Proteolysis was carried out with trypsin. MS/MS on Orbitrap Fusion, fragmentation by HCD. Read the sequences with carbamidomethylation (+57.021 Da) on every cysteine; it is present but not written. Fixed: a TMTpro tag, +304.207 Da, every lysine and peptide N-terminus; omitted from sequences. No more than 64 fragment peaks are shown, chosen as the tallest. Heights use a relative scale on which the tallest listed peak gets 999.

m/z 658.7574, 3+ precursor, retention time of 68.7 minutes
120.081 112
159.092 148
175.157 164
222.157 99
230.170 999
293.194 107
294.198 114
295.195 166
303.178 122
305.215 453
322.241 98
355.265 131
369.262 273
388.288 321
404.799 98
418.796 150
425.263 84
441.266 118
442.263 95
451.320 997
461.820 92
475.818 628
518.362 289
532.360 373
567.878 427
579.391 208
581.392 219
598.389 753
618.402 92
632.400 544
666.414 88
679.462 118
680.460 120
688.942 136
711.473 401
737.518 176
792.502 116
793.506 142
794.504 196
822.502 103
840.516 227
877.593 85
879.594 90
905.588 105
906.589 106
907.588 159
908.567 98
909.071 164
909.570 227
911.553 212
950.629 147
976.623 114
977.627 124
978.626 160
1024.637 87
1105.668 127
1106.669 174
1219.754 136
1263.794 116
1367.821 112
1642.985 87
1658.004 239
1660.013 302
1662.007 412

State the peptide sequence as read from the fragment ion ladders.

Converting the precursor at m/z 658.7574 (3+) to neutral mass gives 1973.250 Da.

The y-ion series, read from the C-terminus, with a start of 19.018 (water plus a proton):
y1 451.320: +432.302 = K(+304.21)
y2 598.389: +147.069 = F
y3 711.473: +113.084 = L/I
y4 840.516: +129.043 = E
y5 911.553: +71.037 = A
y6 1024.637: +113.084 = L/I
Subtract the last y ion from the whole peptide (MH+): 949.62 = a gap that this step does not resolve

Take a proton (1.007) as the start and read the b series from the N-terminus:
b1 737.518: +736.511 = K(+304.21) with the terminal +304.21
b3 950.629: +213.111 = tentatively G + R, or N + V, order unknown
b 1263.794: +313.165 = a gap that this step does not resolve
The last b ion falls 692.45 short of MH+ minus water, which corresponds to a gap that this step does not resolve

Partial sequence: K{213.111}LAELFK. Leu and Ile weigh the same, so both are written L.

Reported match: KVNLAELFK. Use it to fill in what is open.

Gap 213.111 -> VN (213.111)
Total: 1973.250 Da calculated, 1973.250 Da from the precursor.

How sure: 0.99
Peaks accounted for:
y1 451.32
y2 598.39
y3 711.47
y4 840.52
y5 911.55
y6 1024.64
b1 737.52
b1(2+) 369.26
b2(2+) 418.80
b3 950.63
b3(2+) 475.82
b4(2+) 532.36
b5(2+) 567.88
b6 1263.79
b6(2+) 632.40
b7(2+) 688.94
y4-18 822.50
immonium F 120.08
cleaved tag 305.22